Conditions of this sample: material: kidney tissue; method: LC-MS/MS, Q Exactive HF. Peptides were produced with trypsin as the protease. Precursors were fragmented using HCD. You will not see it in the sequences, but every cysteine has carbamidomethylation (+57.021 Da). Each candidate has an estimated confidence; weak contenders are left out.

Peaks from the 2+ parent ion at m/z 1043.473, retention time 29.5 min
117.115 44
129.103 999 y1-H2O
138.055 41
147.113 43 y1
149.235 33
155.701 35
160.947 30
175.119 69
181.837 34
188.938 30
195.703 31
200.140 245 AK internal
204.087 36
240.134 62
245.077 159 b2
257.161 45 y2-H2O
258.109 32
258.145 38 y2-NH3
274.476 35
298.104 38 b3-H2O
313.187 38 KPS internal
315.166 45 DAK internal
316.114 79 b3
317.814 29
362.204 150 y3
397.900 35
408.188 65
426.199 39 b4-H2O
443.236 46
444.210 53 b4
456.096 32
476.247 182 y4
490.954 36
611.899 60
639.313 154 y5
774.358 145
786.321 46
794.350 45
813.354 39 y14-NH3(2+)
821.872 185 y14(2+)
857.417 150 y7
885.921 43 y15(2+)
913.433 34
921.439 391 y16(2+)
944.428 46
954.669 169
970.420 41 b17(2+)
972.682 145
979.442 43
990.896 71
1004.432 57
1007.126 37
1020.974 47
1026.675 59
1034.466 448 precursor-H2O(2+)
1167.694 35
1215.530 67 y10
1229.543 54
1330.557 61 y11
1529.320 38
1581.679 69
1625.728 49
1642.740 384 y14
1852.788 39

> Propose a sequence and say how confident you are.
EDAKPSKDNEDAFYNSQK
Assignment confidence: very strong, 99%

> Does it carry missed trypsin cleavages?
The enzyme failed to cut after K7, giving a count of 1.

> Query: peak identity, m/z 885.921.
The peak at m/z 885.921 is the ion y15(2+), which here means the last 15 residues (KPSKDNEDAFYNSQK), charge 2+.